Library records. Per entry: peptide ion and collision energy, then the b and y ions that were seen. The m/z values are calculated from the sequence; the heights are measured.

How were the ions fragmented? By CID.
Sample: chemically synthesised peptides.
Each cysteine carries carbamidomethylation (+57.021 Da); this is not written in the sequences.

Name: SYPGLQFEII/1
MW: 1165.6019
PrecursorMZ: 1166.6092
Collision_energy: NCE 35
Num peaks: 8
405.177 10 b4
518.261 20 b5
646.320 30 b6
649.356 20 y5
793.388 40 b7
916.514 999 y8
922.430 110 b8
1035.515 320 b9

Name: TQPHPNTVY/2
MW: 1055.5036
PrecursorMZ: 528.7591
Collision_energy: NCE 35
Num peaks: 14
182.081 290 y1
230.114 350 b2
281.150 50 y2
365.680 40 y6^2+
388.688 60 b7^2+
414.206 20 y7^2+
438.222 999 b8^2+
464.225 130 b4
478.235 20 y8^2+
593.293 130 y5
675.321 30 b6
776.369 110 b7
827.405 959 y7
875.437 819 b8

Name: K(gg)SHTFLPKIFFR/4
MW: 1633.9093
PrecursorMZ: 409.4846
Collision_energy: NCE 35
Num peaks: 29
175.119 40 y1
234.122 30 b3^2+
235.132 30 y3^2+
284.646 20 b4^2+
291.674 290 y4^2+
322.187 110 y2
330.177 50 b2
351.866 60 b8^3+
355.721 30 y5^2+
356.552 20 y8^3+
358.180 60 b5^2+
414.722 20 b6^2+
435.920 150 y10^3+
460.789 80 y7^2+
463.248 50 b7^2+
464.931 30 y11^3+
467.236 40 b3
469.256 260 y3
527.296 999 b8^2+
534.324 150 y8^2+
582.340 130 y4
583.838 50 b9^2+
584.847 140 y9^2+
653.377 20 y10^2+
696.893 140 y11^2+
710.435 10 y5
715.352 20 b5
807.488 20 y6
828.436 70 b6

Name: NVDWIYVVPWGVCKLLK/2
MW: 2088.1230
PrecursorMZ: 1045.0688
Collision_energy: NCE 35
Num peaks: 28
329.146 20 b3
515.225 90 b4
600.352 20 y10^2+
628.309 70 b5
661.407 50 y5
731.418 30 y12^2+
760.475 20 y6
787.960 10 y13^2+
791.372 70 b6
817.496 50 y7
858.932 10 b14^2+
881.000 160 y14^2+
890.441 150 b7
915.474 10 b15^2+
938.513 70 y15^2+
972.016 30 b16^2+
988.047 10 y16^2+
989.509 170 b8
1003.576 40 y8
1100.629 999 y9
1199.697 380 y10
1272.641 10 b10
1298.765 170 y11
1428.731 10 b12
1461.829 350 y12
1574.913 70 y13
1829.941 20 b15
1943.025 20 b16

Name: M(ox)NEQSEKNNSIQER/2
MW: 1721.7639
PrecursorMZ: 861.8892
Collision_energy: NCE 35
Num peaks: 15
391.128 250 b3
432.220 375 y3
494.762 250 y8^2+
545.304 125 y4
589.741 125 b10^2+
632.336 500 y5
666.829 250 y11^2+
731.350 375 y12^2+
735.261 250 b6
746.379 749 y6
988.517 749 y8
1117.560 500 y9
1204.592 999 y10
1291.558 250 b11
1332.650 375 y11

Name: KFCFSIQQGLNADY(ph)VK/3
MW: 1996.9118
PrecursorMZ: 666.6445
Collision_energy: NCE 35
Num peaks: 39
245.109 20 y3^2+
246.181 110 y2
276.171 10 b2
292.138 10 b4^2+
302.623 10 y4^2+
338.141 10 y5^2+
392.197 40 b6^2+
395.163 100 y6^2+
436.201 70 b3
451.705 150 y7^2+
456.226 150 b7^2+
480.215 130 y8^2+
489.211 160 y3
520.255 220 b8^2+
544.245 350 y9^2+
548.766 260 b9^2+
583.270 230 b4
604.238 400 y4
605.308 619 b10^2+
608.274 260 y10^2+
670.302 30 b5
675.275 380 y5
697.848 360 b12^2+
708.332 100 y12^2+
755.361 250 b13^2+
781.866 130 y13^2+
783.386 400 b6
789.318 999 y6
861.881 200 y14^2+
876.876 190 b14^2+
902.402 150 y7
911.444 270 b7
926.410 190 b15^2+
935.416 120 y15^2+
959.423 539 y8
1039.503 160 b8
1087.482 90 y9
1096.524 90 b9
1209.609 30 b10

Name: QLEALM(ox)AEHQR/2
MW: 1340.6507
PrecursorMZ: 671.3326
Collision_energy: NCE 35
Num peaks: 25
242.150 210 b2
303.178 480 y2
320.662 10 y5^2+
371.193 230 b3
394.179 70 y6^2+
440.236 729 y3
442.230 120 b4
450.721 170 y7^2+
486.240 320 y8^2+
520.247 60 b9^2+
550.761 400 y9^2+
555.314 150 b5
569.279 430 y4
584.277 80 b10^2+
640.316 999 y5
702.349 380 b6
773.386 150 b7
787.352 689 y6
900.436 410 y7
902.429 160 b8
971.473 450 y8
1039.488 150 b9
1100.515 390 y9
1167.546 100 b10
1213.599 30 y10

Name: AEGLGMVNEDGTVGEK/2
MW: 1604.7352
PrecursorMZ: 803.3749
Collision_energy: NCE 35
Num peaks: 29
258.108 70 b3
333.177 140 y3
371.193 50 b4
428.214 30 b5
432.245 60 y4
524.251 20 y10^2+
533.293 30 y5
559.254 110 b6
590.314 190 y6
618.282 20 y12^2+
658.323 170 b7
674.824 130 y13^2+
703.335 490 y14^2+
705.341 220 y7
767.856 40 y15^2+
772.366 90 b8
834.384 190 y8
901.408 50 b9
948.427 999 y9
1016.435 90 b10
1047.495 709 y10
1073.457 20 b11
1174.505 30 b12
1178.536 190 y11
1235.557 649 y12
1273.573 70 b13
1348.641 10 y13
1405.663 30 y14
1459.637 40 b15

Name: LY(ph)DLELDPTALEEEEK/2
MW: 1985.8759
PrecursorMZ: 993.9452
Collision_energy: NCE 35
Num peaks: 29
357.121 50 b2
405.198 10 y3
472.148 180 b3
534.241 50 y4
585.232 120 b4
637.312 10 y11^2+
663.283 110 y5
714.275 210 b5
776.367 130 y6
815.888 10 y14^2+
827.359 300 b6
847.404 120 y7
937.403 40 y15^2+
942.386 519 b7
948.452 60 y8
1039.438 10 b8
1045.505 999 y9
1140.486 30 b9
1160.532 829 y10
1211.523 100 b10
1273.616 420 y11
1324.607 100 b11
1402.658 230 y12
1453.650 60 b12
1515.742 60 y13
1582.692 30 b13
1630.769 50 y14
1711.735 20 b14
1840.778 30 b15

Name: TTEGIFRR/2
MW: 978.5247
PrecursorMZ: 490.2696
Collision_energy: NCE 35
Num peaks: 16
175.119 250 y1
203.103 80 b2
296.190 20 y4^2+
324.701 999 y5^2+
331.220 20 y2
332.145 10 b3
389.167 180 b4
403.214 20 b7^2+
439.746 140 y7^2+
478.288 110 y3
502.251 10 b5
591.373 30 y4
648.394 70 y5
649.319 30 b6
777.437 60 y6
805.420 180 b7

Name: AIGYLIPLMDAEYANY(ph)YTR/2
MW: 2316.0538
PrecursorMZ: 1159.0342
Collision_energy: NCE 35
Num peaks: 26
405.213 60 b4
439.230 10 y3
518.297 150 b5
631.381 170 b6
682.260 20 y4
728.434 10 b7
796.303 60 y5
841.518 20 b8
843.847 50 y13^2+
867.340 80 y6
900.389 30 y14^2+
972.559 40 b9
1030.403 100 y7
1038.463 20 y16^2+
1066.974 40 y17^2+
1087.586 20 b10
1230.483 80 y9
1287.665 30 b12
1345.510 140 y10
1450.729 20 b13
1476.550 70 y11
1521.766 20 b14
1589.634 40 y12
1686.687 999 y13
1799.771 70 y14
1912.855 20 y15